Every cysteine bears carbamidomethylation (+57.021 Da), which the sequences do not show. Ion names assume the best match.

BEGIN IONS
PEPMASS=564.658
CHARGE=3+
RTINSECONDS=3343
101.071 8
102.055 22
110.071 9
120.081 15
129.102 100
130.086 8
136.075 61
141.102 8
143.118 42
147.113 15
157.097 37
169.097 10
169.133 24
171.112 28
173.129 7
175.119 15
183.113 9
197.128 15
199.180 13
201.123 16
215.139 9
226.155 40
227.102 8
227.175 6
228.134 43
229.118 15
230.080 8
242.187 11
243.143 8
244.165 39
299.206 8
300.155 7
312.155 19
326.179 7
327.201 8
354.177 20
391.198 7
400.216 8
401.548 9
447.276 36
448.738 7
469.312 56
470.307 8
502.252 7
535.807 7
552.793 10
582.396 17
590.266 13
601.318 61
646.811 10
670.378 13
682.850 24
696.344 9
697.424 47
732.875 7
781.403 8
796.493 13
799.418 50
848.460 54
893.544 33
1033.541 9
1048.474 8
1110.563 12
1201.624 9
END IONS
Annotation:
147.113: y1 +K
244.165: y2 +P
469.312: y4 +PK
582.396: y5 +I
697.424: y6 +D
796.493: y7 +V
893.544: y8 +P
447.276: y8 2+
242.187: b2 +LK
670.378: b6
799.418: b7 +E
400.216: b7 2+
448.738: b8 2+ +P
1110.563: b10 +VD
129.102: y1-H2O
130.086: y1-NH3
226.155: y2-H2O
781.403: b7-H2O
312.155: int PVD
102.055: Imm-E
Proposed peptide: LKVEEAEPVDIPKPK
Confidence: near certain
Alternatives: nothing close
Mods: none; Elemental formula: C77H130N18O24; Share of listed intensity explained: 44%; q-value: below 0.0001; Order not fixed by the main ion series: L1-K2, V3-A6, P12-K13

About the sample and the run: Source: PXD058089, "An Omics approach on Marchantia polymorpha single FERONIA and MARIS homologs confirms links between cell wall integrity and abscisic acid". Species: Marchantia polymorpha. Recorded for this sample: run type: fraction series; material: thallus with rhizoids; pooled conditions: Tak-1, Tak-2, Mpfer-1, Mpmri-1; extract: strong cation exchange fractionation; fraction: SCX fraction 8. Peptides were produced with trypsin as the protease. Run on Q Exactive Plus, fragmented with HCD.